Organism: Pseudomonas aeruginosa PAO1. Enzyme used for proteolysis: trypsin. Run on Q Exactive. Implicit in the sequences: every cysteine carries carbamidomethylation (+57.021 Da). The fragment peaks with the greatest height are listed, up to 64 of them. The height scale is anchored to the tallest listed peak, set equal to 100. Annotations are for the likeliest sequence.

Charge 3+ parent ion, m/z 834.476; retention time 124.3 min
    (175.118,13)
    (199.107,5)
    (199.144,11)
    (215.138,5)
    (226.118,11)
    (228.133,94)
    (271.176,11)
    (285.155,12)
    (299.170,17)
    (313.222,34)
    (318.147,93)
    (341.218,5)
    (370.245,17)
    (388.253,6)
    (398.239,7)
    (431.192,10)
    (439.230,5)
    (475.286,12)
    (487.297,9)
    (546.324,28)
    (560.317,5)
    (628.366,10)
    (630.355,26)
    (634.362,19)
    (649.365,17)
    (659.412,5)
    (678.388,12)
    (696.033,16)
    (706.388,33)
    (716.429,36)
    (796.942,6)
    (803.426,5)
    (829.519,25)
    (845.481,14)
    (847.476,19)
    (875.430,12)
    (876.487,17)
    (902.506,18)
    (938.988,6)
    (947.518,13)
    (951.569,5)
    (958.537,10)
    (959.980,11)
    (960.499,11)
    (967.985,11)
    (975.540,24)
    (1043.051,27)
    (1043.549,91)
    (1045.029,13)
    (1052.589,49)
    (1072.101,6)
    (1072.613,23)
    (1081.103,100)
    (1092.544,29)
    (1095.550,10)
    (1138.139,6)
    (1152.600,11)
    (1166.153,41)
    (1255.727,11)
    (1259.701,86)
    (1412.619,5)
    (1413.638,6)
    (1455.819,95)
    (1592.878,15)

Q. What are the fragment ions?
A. 388.25 = y4, 475.29 = y5, 546.32 = y6, 659.41 = y7, 716.43 = y8, 829.52 = y9, 1259.70 = y13, 630.36 = y13++, 1455.82 = y15, 1592.88 = y16, 796.94 = y16++, 947.52 = y19++, 1052.59 = y21++, 1081.10 = y22++, 1166.15 = y24++, 228.13 = b3, 341.22 = b4, 398.24 = b5, 370.25 = y4-H2O, 1072.10 = y22-H2O++, 313.22 = a4, 215.14 = int(TL), 431.19 = int(PGFE), 439.23 = int(STLH), 649.37 = int(PLSTLH)

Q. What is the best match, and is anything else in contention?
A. AVGLGPLSTLHPVPGFELGIASAGIK
Posterior probability: 0.99
Could also be: nothing close

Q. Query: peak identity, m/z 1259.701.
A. The m/z 1259.701 peak is y13, meaning the last 13 residues (PGFELGIASAGIK), charge 1+.

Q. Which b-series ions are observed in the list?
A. b3, b4 and b5.